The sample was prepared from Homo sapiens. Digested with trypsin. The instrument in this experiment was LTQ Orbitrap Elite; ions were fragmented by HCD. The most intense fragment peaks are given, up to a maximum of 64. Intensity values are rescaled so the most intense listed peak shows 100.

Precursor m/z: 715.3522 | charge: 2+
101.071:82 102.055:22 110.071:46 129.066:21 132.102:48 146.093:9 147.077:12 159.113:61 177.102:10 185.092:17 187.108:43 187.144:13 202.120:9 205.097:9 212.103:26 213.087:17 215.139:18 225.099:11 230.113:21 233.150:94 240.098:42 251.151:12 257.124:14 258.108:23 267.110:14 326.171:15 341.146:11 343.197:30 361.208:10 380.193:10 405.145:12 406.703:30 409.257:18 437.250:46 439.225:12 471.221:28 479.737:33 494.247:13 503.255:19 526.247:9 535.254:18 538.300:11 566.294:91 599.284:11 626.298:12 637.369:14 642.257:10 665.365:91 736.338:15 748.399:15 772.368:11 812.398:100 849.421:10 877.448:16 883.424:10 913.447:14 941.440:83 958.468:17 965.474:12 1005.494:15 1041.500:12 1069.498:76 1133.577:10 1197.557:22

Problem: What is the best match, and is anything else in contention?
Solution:
#1 SVLHEVM[Oxidation]EQQTL [99%]

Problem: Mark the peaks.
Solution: 132.102 (y1), 233.150 (y2), 361.208 (y3), 187.108 (b2), 437.250 (b4), 566.294 (b5), 665.365 (b6), 812.398 (b7), 406.703 (b7(2+)), 941.440 (b8), 471.221 (b8(2+)), 1069.498 (b9), 535.254 (b9(2+)), 1197.557 (b10), 599.284 (b10(2+)), 215.139 (y2-H2O), 343.197 (y3-H2O), 748.399 (b7-CH4SO), 877.448 (b8-CH4SO), 1005.494 (b9-CH4SO), 526.247 (b9-H2O(2+)), 159.113 (a2), 409.257 (a4), 538.300 (a5), 637.369 (a6), 913.447 (a8), 1041.500 (a9), 202.120 (int. QT-CO), 212.103 (int. QT-H2O), 230.113 (int. QT), 240.098 (int. EQ-H2O), 251.151 (int. LH), 257.124 (int. QQ), 258.108 (int. EQ), 267.110 (int. HE), 380.193 (int. LHE), 405.145 (int. M[Oxidation]EQ), 101.071 (immonium Q), 102.055 (immonium E), 110.071 (immonium H)

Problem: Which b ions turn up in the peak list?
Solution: b2, b4, b5, b6, b7, b8, b9 and b10.

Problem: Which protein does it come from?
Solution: DNA replication licensing factor MCM4 (MCM4, P33991), residues 585 to 596.